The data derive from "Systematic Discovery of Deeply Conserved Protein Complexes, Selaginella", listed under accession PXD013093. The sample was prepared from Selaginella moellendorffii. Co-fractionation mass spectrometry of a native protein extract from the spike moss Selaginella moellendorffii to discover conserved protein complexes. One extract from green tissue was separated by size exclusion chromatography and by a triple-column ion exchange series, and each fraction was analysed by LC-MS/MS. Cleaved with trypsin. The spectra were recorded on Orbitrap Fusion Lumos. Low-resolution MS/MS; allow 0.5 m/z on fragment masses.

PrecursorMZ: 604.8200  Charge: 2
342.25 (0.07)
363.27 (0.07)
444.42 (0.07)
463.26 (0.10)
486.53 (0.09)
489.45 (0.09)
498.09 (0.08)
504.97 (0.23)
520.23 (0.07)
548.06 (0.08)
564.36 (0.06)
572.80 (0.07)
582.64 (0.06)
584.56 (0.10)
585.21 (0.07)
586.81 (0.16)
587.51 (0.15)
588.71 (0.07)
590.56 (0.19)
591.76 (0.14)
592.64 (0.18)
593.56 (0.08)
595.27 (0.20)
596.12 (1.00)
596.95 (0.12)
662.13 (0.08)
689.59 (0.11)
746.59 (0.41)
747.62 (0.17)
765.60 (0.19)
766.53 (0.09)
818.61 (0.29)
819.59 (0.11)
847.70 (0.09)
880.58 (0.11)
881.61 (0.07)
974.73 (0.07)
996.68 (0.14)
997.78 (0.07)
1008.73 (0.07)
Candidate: FSGVEVTNVTR [secure, 98%]
Modified residues: none
Mass error: +4.8 ppm
Bond coverage: 5 of 10
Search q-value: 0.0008
Neutral mass: 1207.625 Da
Order not shown by the fragments: F1-S2, G3-V4, N8-R11
Peaks accounted for: {"y4": 489.45, "y5": 590.56, "y6": 689.59, "y7": 818.61, "y9": 974.73, "b5": 520.23, "a4": 363.27, "prec-H2O²⁺": 596.12, "y7+i": 819.59}